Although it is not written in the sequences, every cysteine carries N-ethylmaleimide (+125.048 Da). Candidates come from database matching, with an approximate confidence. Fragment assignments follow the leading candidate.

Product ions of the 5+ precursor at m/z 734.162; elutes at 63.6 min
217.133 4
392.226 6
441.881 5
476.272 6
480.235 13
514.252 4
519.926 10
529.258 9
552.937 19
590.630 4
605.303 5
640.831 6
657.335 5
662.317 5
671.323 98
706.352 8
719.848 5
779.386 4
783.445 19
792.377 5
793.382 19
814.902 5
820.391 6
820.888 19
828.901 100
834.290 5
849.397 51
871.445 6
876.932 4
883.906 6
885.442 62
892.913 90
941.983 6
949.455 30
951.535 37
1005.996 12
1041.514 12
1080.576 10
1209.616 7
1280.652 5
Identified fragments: [(392.23, "y7++"), (476.27, "y9++"), (480.24, "b13+++"), (529.26, "b14+++"), (552.94, "b15+++"), (590.63, "b16+++"), (640.83, "y12++"), (657.34, "b18+++"), (662.32, "b12-H2O++"), (671.32, "b12++"), (706.35, "y13++"), (719.85, "b13++"), (783.45, "y7"), (792.38, "y15++"), (793.38, "b14++"), (820.39, "b15-NH3++"), (820.89, "y16++"), (828.90, "b15++"), (849.40, "y17++"), (876.93, "b16-NH3++"), (883.91, "y18-H2O++"), (885.44, "b16++"), (892.91, "y18++"), (941.98, "b17++"), (949.46, "y19++"), (951.54, "y9"), (1006.00, "y20++"), (1041.51, "y21++"), (1080.58, "y10"), (1209.62, "y11"), (1280.65, "y12")]
Sequences that fit:
1) KQEESRPSTPSNPFALLSGGGDMAEEPAPASQRPK - 90%
PTMs: none | Elemental formula: C155H248N46O55S | Calculated monoisotopic mass: 3665.7744 Da | Matched intensity: 94% | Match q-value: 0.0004 | Measured neutral mass: 3665.774 Da

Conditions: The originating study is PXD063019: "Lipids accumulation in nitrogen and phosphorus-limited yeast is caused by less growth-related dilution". Species listed for the study: Yarrowia lipolytica and Rhodotorula toruloides. The sample: strain: IFO0880; material: cells; method: label-free data-dependent acquisition, Orbitrap Fusion Lumos. The proteins underwent trypsin digestion. MS2 fragmentation method: HCD.